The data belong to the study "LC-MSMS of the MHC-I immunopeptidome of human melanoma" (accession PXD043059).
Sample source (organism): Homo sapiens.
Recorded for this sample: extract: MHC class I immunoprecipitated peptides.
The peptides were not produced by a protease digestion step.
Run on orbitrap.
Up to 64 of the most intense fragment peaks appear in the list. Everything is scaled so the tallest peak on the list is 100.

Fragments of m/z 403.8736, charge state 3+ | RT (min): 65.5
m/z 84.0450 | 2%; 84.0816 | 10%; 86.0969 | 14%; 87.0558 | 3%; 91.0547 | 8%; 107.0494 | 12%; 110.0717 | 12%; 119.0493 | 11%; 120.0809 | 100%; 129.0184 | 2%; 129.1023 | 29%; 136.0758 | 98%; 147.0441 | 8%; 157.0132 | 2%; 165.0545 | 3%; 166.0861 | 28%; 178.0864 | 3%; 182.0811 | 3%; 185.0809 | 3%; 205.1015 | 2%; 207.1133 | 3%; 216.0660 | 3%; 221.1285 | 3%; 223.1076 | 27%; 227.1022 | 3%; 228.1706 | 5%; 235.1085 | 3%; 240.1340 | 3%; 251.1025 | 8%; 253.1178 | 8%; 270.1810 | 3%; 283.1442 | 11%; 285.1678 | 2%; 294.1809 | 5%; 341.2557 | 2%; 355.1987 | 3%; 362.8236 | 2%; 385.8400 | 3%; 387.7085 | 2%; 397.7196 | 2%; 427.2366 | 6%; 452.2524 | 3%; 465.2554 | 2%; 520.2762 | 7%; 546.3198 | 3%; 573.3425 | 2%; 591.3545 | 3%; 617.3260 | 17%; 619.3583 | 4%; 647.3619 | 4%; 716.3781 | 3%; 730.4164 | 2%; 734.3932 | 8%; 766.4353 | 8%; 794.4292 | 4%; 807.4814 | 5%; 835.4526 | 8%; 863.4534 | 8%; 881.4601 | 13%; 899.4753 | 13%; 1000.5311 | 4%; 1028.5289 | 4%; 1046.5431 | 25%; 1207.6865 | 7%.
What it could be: {"YFNRKTFSF": 0.99}
Mods: none | Elemental formula: C59H80N14O14 | Explained intensity: 51% | Backbone bonds with an ion: 5 of 8 | Protein: Glucose-6-phosphate exchanger SLC37A4 (SLC37A4, O43826) | Protein positions: 25-33 | Neutral mass: 1208.599 Da
Ions assigned: immonium K-NH3 at 84.08, immonium N at 87.06, immonium F at 120.08, immonium Y at 136.08, y1 at 166.09, y2-H2O at 235.11, y2 at 253.12, a2 at 283.14, b5^2+ at 355.20, y7-H2O at 881.46, y7 at 899.48, y8-H2O at 1028.53, y8 at 1046.54
Probably co-isolated: SYVKLPPEKF (3+), giving b2 at 251.10, y2 at 294.18, y4 at 520.28, b5 at 591.35, y5 at 617.33, y6 at 730.42